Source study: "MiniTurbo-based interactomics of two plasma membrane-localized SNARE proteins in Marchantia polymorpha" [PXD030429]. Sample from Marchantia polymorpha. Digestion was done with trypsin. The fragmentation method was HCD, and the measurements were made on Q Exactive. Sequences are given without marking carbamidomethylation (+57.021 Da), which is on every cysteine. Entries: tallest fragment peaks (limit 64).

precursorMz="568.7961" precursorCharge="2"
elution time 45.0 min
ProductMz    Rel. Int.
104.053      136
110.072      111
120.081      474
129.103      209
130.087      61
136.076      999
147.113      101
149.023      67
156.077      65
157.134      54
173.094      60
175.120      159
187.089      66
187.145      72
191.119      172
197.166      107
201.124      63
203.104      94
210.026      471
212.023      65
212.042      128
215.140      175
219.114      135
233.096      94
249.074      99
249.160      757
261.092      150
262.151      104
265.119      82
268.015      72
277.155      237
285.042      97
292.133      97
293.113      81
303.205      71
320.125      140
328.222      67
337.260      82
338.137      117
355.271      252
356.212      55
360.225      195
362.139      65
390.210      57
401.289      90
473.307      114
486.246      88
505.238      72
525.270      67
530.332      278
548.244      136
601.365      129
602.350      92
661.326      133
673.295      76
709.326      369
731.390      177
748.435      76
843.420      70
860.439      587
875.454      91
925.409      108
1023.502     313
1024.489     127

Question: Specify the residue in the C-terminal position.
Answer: K = lysine.

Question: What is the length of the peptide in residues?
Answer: Peptide length = 10 residues.

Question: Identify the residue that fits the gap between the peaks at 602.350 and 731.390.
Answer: Peak-to-peak difference 129.040; matches glutamate (E), residue mass 129.043.

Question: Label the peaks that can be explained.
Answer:
147.113	y1 +K
303.205	y3 +GV
360.225	y4 +G
473.307	y5 +I
602.350	y6 +E
731.390	y7 +E
860.439	y8 +E
1023.502	y9 +Y
277.155	b2 +IY
129.103	y1-H2O
130.087	y1-NH3
843.420	y8-NH3
249.160	a2
136.076	immonium Y

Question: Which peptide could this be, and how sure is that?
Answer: IYEEEIGGVK
Conf.: very strong

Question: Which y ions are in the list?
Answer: y1, y3, y4, y5, y6, y7, y8 and y9.

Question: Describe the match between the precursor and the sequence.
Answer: The m/z calculates to 568.7953, so the error is +1.4 ppm.